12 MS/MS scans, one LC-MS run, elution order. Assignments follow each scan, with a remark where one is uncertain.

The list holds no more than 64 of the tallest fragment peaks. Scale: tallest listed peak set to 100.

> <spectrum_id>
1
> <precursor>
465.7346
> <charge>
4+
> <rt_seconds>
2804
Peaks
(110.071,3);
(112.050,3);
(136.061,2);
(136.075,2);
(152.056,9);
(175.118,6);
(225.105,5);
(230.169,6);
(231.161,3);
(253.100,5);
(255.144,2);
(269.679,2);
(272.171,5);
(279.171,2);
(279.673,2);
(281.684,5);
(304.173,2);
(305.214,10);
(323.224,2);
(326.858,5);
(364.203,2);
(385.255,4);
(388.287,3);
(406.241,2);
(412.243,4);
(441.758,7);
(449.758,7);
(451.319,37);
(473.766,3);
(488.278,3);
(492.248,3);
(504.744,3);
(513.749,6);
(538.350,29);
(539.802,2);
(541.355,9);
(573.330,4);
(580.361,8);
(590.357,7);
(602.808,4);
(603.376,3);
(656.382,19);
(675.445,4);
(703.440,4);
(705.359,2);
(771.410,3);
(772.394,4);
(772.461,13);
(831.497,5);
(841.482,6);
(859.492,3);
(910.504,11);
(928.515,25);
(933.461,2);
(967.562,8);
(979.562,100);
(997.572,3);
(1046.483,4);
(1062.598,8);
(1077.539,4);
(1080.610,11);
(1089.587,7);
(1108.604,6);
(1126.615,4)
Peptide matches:
1) (+304.21)-REIS(+79.97)SS(+79.97)PTSK(+304.21) - 50%
2) (+304.21)-REISS(+79.97)S(+79.97)PTSK(+304.21) - 35%
3) (+304.21)-REISSS(+79.97)PT(+79.97)SK(+304.21) - 5%
Positional isomers that this scan does not fully resolve.
Annotation (first sequence): 231.161 = b1²⁺, 269.679 = y2²⁺, 305.214 = whole tag, 451.319 = y1, 513.749 = b6-H3PO4²⁺, 538.350 = y2, 573.330 = b2-NH3, 590.357 = b2, 675.445 = a3, 703.440 = b3, 772.461 = b4-H3PO4, 859.492 = b5-H3PO4

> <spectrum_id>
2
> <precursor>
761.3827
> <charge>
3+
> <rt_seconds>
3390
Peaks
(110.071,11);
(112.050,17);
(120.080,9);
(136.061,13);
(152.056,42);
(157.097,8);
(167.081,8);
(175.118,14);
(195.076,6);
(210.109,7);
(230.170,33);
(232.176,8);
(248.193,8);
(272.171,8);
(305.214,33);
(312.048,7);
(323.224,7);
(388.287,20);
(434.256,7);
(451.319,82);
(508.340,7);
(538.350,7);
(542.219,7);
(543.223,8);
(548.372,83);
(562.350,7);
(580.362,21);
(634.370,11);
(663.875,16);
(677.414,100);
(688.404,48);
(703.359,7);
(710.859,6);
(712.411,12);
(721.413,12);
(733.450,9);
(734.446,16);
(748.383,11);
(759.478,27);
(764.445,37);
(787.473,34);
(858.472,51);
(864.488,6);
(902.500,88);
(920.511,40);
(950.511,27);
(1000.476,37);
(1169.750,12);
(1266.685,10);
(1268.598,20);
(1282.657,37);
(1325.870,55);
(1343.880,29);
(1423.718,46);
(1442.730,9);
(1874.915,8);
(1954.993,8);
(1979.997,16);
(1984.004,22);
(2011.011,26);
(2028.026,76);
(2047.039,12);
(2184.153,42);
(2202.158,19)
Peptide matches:
1) (+304.21)-GRTS(+79.97)VDGFQGESPEK(+304.21) - 70%
2) (+304.21)-GRT(+79.97)SVDGFQGESPEK(+304.21) - 25%
Positional isomers that this scan does not fully resolve.
Annotation (first sequence): 120.080 = immonium F, 305.214 = whole tag, 451.319 = y1, 562.350 = y2-H2O, 580.362 = y2, 677.414 = y3, 688.404 = b4-H3PO4, 710.859 = b11-H3PO4²⁺, 764.445 = y4, 787.473 = b5-H3PO4, 902.500 = b6-H3PO4, 950.511 = y6, 1000.476 = b6, 1282.657 = y9

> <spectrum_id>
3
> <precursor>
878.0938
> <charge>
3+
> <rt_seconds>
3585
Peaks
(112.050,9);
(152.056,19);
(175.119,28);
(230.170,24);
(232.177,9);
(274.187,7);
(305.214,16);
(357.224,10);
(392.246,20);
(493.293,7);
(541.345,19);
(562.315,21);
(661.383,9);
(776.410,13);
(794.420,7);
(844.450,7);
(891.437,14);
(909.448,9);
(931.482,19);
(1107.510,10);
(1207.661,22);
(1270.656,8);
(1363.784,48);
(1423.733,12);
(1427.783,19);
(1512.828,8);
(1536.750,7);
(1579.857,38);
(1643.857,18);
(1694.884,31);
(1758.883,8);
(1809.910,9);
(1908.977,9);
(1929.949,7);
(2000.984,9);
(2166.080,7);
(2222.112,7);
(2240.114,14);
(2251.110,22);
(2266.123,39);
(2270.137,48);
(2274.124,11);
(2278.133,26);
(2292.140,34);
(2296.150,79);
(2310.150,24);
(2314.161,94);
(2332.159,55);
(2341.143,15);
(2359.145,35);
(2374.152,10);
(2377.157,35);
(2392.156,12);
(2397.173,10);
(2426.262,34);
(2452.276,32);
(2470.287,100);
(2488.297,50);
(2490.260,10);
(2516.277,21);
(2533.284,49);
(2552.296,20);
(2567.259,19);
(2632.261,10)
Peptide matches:
1) (+304.21)-STS(+79.97)VDDTDK(+304.21)SSSEAIM(+15.99)VR - 85%
Error: -0.0 ppm
Bonds covered: 7 of 17
Order taken from the database: S3-D5, T7-D8, K9-M16
Annotation: 175.119 = y1, 274.187 = y2, 305.214 = whole tag, 357.224 = y3-CH4SO, 392.246 = b1, 493.293 = b2, 541.345 = y5-CH4SO, 562.315 = b3-H3PO4, 661.383 = b4-H3PO4, 776.410 = b5-H3PO4, 844.450 = y8-CH4SO, 891.437 = b6-H3PO4, 931.482 = y9-CH4SO, 1107.510 = b8-H3PO4, 1363.784 = y10-CH4SO, 1427.783 = y10, 1579.857 = y12-CH4SO, 1643.857 = y12, 1694.884 = y13-CH4SO, 1758.883 = y13, 1809.910 = y14-CH4SO, 1908.977 = y15-CH4SO, 1929.949 = b13-H3PO4, 2000.984 = b14-H3PO4, 2632.261 = p

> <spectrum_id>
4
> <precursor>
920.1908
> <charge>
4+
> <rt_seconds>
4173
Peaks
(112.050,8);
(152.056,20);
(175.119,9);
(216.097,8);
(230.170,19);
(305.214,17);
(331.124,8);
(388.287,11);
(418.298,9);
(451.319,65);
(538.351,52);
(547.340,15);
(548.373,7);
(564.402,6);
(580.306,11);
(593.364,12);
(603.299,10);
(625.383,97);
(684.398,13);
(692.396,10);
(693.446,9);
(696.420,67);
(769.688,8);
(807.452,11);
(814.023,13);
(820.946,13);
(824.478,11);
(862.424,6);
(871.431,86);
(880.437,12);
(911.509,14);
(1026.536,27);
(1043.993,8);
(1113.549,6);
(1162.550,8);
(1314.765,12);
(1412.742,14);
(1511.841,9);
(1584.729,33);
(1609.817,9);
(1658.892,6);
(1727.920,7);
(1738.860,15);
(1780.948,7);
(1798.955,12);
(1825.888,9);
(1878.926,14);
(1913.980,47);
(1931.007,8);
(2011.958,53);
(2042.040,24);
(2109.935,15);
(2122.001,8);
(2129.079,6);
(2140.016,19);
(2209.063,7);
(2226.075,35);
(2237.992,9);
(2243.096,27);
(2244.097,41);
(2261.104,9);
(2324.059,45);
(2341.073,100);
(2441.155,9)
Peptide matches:
1) (+304.21)-LEHS(+79.97)K(+304.21)ES(+79.97)QESADQSDVIDSQASSK(+304.21) - 70%
2) (+304.21)-LEHS(+79.97)K(+304.21)ESQES(+79.97)ADQSDVIDSQASSK(+304.21) - 25%
Positional isomers that this scan does not fully resolve.
Annotation (first sequence): 216.097 = int QS, 305.214 = whole tag, 331.124 = int DQS, 418.298 = b1, 451.319 = y1, 538.351 = y2, 547.340 = b2, 593.364 = b5-H3PO4²⁺, 625.383 = y3, 684.398 = b3, 696.420 = y4, 807.452 = y5-NH3, 814.023 = b15³⁺, 824.478 = y5, 911.509 = y6, 1026.536 = y7, 1314.765 = b6-H3PO4, 1412.742 = b6, 1609.817 = b8-H3PO4, 1738.860 = b9-H3PO4, 1825.888 = b10-H3PO4, 2011.958 = b12-H3PO4, 2109.935 = b12, 2140.016 = b13-H3PO4, 2237.992 = b13, 2441.155 = b16-H3PO4

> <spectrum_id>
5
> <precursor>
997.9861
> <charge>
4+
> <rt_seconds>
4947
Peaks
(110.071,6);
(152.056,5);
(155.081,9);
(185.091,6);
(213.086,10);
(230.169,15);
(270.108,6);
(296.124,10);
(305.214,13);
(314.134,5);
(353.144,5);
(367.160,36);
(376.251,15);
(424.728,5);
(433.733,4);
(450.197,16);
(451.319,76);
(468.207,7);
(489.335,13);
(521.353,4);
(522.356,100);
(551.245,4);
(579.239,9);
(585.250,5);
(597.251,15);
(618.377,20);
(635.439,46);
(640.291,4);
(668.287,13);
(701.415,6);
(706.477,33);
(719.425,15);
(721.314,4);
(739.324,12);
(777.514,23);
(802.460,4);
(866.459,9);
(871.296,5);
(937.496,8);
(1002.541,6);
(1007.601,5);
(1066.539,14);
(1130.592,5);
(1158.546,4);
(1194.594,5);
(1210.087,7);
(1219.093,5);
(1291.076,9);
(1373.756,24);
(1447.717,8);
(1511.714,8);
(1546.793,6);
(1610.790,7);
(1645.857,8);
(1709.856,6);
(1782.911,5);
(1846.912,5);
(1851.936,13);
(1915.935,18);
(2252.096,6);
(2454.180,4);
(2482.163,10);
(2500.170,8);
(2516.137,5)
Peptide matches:
1) (+304.21)-ALETM(+15.99)AEQTTDVVHS(+79.97)PSTDTTPGPDTEAALAK(+304.21) - 80%
2) (+304.21)-ALETM(+15.99)AEQTTDVVHSPS(+79.97)TDTTPGPDTEAALAK(+304.21) - 10%
Positional isomers that this scan does not fully resolve.
Annotation (first sequence): 110.071 = immonium H, 155.081 = int PG, 185.091 = int PS, 213.086 = int PD, 270.108 = int GPD, 296.124 = int PDT-H2O, 305.214 = whole tag, 314.134 = int PDT, 367.160 = int PGPD, 376.251 = b1, 451.319 = y1, 468.207 = int PGPDT, 489.335 = b2, 522.356 = y2, 585.250 = int PDTEAA, 597.251 = int PGPDTE, 618.377 = b3, 635.439 = y3, 701.415 = b4-H2O, 706.477 = y4, 719.425 = b4, 777.514 = y5, 802.460 = b5-CH4SO, 866.459 = b5, 937.496 = b6, 1002.541 = b7-CH4SO, 1007.601 = y7, 1066.539 = b7, 1130.592 = b8-CH4SO, 1158.546 = b19-H3PO4²⁺, 1194.594 = b8, 1373.756 = y11, 1447.717 = b11-CH4SO, 1511.714 = b11, 1546.793 = b12-CH4SO, 1610.790 = b12, 1645.857 = b13-CH4SO, 1709.856 = b13, 1782.911 = b14-CH4SO, 1846.912 = b14, 1915.935 = b15-H3PO4

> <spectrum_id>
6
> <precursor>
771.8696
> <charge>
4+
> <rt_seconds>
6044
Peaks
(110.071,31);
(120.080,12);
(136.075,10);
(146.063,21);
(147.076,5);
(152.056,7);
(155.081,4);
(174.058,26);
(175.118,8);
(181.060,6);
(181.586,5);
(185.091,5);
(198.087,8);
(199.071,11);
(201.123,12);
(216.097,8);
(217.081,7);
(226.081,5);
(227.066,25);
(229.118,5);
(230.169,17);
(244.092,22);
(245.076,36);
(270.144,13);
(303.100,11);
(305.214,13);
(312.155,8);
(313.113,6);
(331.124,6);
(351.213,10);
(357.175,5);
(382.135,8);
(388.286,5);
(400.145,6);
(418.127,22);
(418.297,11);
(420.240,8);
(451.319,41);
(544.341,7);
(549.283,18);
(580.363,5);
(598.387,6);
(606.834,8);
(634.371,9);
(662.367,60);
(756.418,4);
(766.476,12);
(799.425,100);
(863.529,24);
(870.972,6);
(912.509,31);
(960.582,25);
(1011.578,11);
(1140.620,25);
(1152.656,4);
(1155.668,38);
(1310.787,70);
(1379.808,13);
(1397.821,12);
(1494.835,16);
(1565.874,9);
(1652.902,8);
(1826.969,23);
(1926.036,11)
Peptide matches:
1) (+42.01)-MEDIDQSSLVSSSADS(+79.97)PPRPPPAFK(+304.21) - 75%
2) (+42.01)-MEDIDQSSLVSSS(+79.97)ADSPPRPPPAFK(+304.21) - 10%
3) (+42.01)-MEDIDQSSLVSS(+79.97)SADSPPRPPPAFK(+304.21) - 5%
Positional isomers that this scan does not fully resolve.
Annotation (first sequence): 120.080 = immonium F, 146.063 = a1, 174.058 = b1, 303.100 = b2, 305.214 = whole tag, 313.113 = int DQS-H2O, 331.124 = int DQS, 351.213 = int PPR, 357.175 = int IDQ, 418.127 = b3, 451.319 = y1, 598.387 = y2, 766.476 = y4, 863.529 = y5, 960.582 = y6, 1310.787 = y9, 1379.808 = y10-H3PO4, 1494.835 = y11-H3PO4, 1565.874 = y12-H3PO4, 1652.902 = y13-H3PO4, 1826.969 = y15-H3PO4, 1926.036 = y16-H3PO4

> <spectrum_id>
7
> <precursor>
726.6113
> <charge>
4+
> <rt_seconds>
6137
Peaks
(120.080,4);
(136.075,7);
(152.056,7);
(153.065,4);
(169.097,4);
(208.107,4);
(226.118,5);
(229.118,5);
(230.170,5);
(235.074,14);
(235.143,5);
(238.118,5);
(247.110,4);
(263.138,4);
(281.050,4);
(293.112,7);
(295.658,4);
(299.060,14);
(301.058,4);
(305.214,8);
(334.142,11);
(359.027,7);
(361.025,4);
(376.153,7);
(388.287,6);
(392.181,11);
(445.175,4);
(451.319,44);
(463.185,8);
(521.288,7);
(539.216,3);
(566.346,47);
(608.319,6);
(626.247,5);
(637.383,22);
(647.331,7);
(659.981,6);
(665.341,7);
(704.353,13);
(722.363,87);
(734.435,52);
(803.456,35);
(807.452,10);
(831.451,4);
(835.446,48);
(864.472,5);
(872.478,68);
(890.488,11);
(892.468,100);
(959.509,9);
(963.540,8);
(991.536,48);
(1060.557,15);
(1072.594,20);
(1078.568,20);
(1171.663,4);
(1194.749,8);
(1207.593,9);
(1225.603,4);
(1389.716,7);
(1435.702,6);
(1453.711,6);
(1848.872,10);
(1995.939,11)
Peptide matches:
1) (+304.21)-SESGGLGVSM(+15.99)VEYVLSSS(+79.97)PADK(+304.21) - 95%
Error: -0.2 ppm
Bonds covered: 14 of 21
Order taken from the database: S1-E2, V11-E12, Y13-S18
Annotation: 136.075 = immonium Y, 169.097 = int PA, 229.118 = int VE, 235.074 = int SM(+15.99), 235.143 = int YV-CO, 247.110 = int M(+15.99)V, 263.138 = int YV, 293.112 = int EY, 305.214 = whole tag, 334.142 = int VSM(+15.99), 376.153 = int M(+15.99)VE, 392.181 = int VEY, 451.319 = y1, 463.185 = int SM(+15.99)VE, 521.288 = b2, 539.216 = int M(+15.99)VEY, 566.346 = y2, 608.319 = b3, 637.383 = y3, 647.331 = b4-H2O, 665.341 = b4, 704.353 = b5-H2O, 722.363 = b5, 734.435 = y4, 803.456 = y5-H3PO4, 807.452 = a6, 835.446 = b6, 864.472 = a7, 890.488 = y6-H3PO4, 892.468 = b7, 963.540 = a8, 991.536 = b8, 1060.557 = b9-H2O, 1078.568 = b9, 1207.593 = b10-H2O, 1225.603 = b10, 1389.716 = b12-CH4SO, 1435.702 = b12-H2O, 1453.711 = b12

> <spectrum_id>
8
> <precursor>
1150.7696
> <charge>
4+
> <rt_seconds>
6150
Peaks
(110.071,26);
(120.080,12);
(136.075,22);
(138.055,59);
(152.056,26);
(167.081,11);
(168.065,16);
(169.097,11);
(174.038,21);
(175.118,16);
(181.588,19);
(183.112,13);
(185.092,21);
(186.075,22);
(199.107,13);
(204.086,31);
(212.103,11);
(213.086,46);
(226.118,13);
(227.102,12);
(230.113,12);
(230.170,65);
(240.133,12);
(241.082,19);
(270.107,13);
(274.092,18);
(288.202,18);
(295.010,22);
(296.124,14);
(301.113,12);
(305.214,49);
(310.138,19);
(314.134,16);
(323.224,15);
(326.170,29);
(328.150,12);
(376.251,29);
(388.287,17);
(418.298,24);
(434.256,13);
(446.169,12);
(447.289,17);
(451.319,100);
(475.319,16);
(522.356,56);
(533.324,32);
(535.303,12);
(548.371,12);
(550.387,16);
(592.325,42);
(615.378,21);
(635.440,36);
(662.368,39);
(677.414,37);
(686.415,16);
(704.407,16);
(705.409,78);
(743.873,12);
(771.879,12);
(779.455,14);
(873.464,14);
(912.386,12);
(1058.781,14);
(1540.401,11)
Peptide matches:
1) (+304.21)-IDEPNT(+79.97)PYHNMIGDDEDAYSDSEGNEVM(+15.99)TPDILAK(+304.21) - 40%
2) (+304.21)-IDEPNT(+79.97)PYHNM(+15.99)IGDDEDAYSDSEGNEVMTPDILAK(+304.21) - 15%
Positional isomers that this scan does not fully resolve.
Annotation (first sequence): 110.071 = immonium H, 136.075 = immonium Y, 296.124 = int TPD-H2O, 301.113 = int EGN, 305.214 = whole tag, 314.134 = int TPD, 326.170 = int PDI, 418.298 = b1, 451.319 = y1, 522.356 = y2, 533.324 = b2, 635.440 = y3, 662.368 = b3, 873.464 = b5

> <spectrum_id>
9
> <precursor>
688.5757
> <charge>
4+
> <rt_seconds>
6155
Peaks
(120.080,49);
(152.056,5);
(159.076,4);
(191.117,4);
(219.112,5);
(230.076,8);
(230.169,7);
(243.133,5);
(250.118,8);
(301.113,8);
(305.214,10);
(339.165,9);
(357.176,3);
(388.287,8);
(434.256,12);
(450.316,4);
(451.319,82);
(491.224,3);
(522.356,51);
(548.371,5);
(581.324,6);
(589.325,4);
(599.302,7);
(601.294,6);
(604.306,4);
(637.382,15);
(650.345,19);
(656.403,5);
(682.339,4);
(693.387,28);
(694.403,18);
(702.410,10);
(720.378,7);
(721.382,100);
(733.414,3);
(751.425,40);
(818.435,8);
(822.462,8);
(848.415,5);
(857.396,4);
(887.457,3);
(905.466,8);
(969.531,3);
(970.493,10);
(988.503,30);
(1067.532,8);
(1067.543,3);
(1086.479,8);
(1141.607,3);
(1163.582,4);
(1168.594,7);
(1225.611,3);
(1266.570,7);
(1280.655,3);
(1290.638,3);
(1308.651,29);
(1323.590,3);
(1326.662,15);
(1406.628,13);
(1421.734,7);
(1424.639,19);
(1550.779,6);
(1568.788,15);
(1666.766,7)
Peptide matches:
1) (+304.21)-EFS(+79.97)APST(+79.97)PTGTLEFAGGDAK(+304.21) - 80%
2) (+304.21)-EFS(+79.97)APSTPTGT(+79.97)LEFAGGDAK(+304.21) - 5%
3) (+304.21)-EFS(+79.97)APSTPT(+79.97)GTLEFAGGDAK(+304.21) - 5%
Positional isomers that this scan does not fully resolve.
Annotation (first sequence): 120.080 = immonium F, 159.076 = int TG, 191.117 = int FA-CO, 219.112 = int FA, 230.076 = int GGD, 243.133 = int LE, 301.113 = int AGGD, 305.214 = whole tag, 357.176 = int PTGT, 434.256 = b1, 451.319 = y1, 522.356 = y2, 581.324 = b2, 599.302 = int PTGTLE, 637.382 = y3, 650.345 = b3-H3PO4, 694.403 = y4, 721.382 = b4-H3PO4, 733.414 = y5-H2O, 751.425 = y5, 818.435 = b5-H3PO4, 822.462 = y6, 905.466 = b6-H3PO4, 969.531 = y7, 1086.479 = b7-H3PO4

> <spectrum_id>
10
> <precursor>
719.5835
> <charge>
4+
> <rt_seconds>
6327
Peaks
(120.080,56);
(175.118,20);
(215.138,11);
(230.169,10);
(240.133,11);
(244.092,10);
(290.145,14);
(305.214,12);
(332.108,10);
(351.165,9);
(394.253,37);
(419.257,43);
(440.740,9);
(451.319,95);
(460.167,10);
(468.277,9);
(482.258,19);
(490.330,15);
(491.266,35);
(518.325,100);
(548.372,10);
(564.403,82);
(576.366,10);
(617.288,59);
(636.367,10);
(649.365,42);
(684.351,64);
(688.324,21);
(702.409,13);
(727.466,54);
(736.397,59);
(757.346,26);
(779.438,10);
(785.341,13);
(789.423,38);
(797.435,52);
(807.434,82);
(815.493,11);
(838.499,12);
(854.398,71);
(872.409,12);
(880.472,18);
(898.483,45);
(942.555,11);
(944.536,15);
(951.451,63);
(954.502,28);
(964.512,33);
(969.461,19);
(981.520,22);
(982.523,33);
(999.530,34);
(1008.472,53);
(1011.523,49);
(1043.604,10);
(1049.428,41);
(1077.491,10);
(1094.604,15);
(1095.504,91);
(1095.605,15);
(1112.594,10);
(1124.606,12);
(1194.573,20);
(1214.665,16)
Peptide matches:
1) (+304.21)-NVMSAFGLTDDQVSGPPS(+79.97)APTEDR - 99%
Error: -0.6 ppm
Bonds covered: 13 of 23
Order taken from the database: T9-G15, P16-S18, P20-E22
Annotation: 120.080 = immonium F, 175.118 = y1, 215.138 = int LT, 244.092 = int DQ, 290.145 = y2, 305.214 = whole tag, 332.108 = int TDD, 419.257 = b1, 460.167 = int TDDQ, 490.330 = a2, 518.325 = b2, 617.288 = y5, 649.365 = b3, 688.324 = y6, 736.397 = b4, 757.346 = y7-H3PO4, 779.438 = a5, 789.423 = b5-H2O, 807.434 = b5, 854.398 = y8-H3PO4, 951.451 = y9-H3PO4, 954.502 = b6, 1008.472 = y10-H3PO4, 1011.523 = b7, 1049.428 = y9, 1095.504 = y11-H3PO4, 1124.606 = b8, 1194.573 = y12-H3PO4
Likely co-fragmented peptide: (+304.21)-YSELTTLTSQYIK(+304.21) [z=3] - 451.319 = y1, 564.403 = y2, 684.351 = b3, 727.466 = y3, 797.435 = b4, 898.483 = b5, 942.555 = y5, 999.530 = b6, 1043.604 = y6

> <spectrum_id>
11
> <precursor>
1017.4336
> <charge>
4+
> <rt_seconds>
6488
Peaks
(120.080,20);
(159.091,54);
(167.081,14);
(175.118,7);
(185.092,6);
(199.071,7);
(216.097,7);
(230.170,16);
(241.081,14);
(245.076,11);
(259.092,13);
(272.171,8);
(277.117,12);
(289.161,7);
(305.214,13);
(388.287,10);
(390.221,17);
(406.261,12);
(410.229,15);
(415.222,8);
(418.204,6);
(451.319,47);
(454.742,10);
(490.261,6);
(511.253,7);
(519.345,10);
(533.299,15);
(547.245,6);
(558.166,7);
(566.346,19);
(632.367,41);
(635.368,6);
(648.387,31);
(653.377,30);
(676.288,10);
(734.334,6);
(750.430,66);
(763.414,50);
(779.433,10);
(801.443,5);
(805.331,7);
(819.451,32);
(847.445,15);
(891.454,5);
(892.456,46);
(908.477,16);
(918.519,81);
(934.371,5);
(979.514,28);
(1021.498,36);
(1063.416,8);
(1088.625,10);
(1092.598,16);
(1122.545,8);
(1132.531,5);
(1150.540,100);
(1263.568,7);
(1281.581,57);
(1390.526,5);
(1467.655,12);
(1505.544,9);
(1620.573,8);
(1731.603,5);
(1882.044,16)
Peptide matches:
1) (+304.21)-TLEDEEEMWFNTDEDDM(+15.99)EDGEAVVS(+79.97)PSDK(+304.21) - 99%
Error: +0.3 ppm
Bonds covered: 13 of 28
Order taken from the database: F10-S25
Annotation: 120.080 = immonium F, 159.091 = immonium W, 167.081 = int PS-H2O, 185.092 = int PS, 216.097 = int NT, 241.081 = int EE-H2O, 245.076 = int ED, 259.092 = int EE, 305.214 = whole tag, 406.261 = b1, 410.229 = y5-H3PO4²⁺, 451.319 = y1, 519.345 = b2, 566.346 = y2, 635.368 = y3-H2O, 648.387 = b3, 653.377 = y3, 750.430 = y4, 763.414 = b4, 819.451 = y5-H3PO4, 892.456 = b5, 918.519 = y6-H3PO4, 1021.498 = b6, 1088.625 = y8-H3PO4, 1122.545 = a7, 1132.531 = b7-H2O, 1150.540 = b7, 1263.568 = b8-H2O, 1281.581 = b8, 1467.655 = b9

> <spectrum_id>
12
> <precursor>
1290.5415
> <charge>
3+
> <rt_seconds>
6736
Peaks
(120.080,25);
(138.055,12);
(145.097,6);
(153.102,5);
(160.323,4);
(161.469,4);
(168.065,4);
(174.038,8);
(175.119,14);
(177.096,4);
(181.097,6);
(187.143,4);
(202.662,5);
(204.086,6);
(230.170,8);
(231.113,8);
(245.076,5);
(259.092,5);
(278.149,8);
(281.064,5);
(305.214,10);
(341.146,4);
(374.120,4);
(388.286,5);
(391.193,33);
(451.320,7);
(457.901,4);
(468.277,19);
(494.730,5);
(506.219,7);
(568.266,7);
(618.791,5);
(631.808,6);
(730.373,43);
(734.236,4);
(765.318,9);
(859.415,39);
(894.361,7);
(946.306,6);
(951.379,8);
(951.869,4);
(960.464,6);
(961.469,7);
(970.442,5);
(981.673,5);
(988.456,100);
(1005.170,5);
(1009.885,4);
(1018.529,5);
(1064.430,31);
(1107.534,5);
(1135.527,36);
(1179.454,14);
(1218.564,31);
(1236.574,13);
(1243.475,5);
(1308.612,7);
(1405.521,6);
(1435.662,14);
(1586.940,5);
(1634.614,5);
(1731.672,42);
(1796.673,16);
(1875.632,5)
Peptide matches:
1) (+304.21)-YFDEEFTAQMITITPPDQDDS(+79.97)M(+15.99)EC(+57.02)VDSER - 45%
2) (+304.21)-YFDEEFTAQMITIT(+79.97)PPDQDDSM(+15.99)EC(+57.02)VDSER - 40%
3) (+304.21)-YFDEEFTAQMIT(+79.97)ITPPDQDDSM(+15.99)EC(+57.02)VDSER - 5%
Positional isomers that this scan does not fully resolve.
Annotation (first sequence): 120.080 = immonium F, 175.119 = y1, 245.076 = int DE, 259.092 = int EE, 305.214 = whole tag, 341.146 = int PDQ, 374.120 = int DEE, 391.193 = y3, 468.277 = b1, 506.219 = y4, 730.373 = b3, 765.318 = y6, 859.415 = b4, 894.361 = y7, 960.464 = a5, 961.469 = a5 M+1, 970.442 = b5-H2O, 988.456 = b5, 1107.534 = a6, 1135.527 = b6, 1218.564 = b7-H2O, 1236.574 = b7, 1435.662 = b9, 1875.632 = y15

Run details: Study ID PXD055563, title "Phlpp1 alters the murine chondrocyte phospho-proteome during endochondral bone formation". The analysed material came from Mus musculus. Recorded for this sample: material: chondrocytes; extract: phosphopeptide enriched (Fe-NTA); fraction: 01. Proteins were digested with trypsin. Instrument used: Orbitrap Fusion Lumos.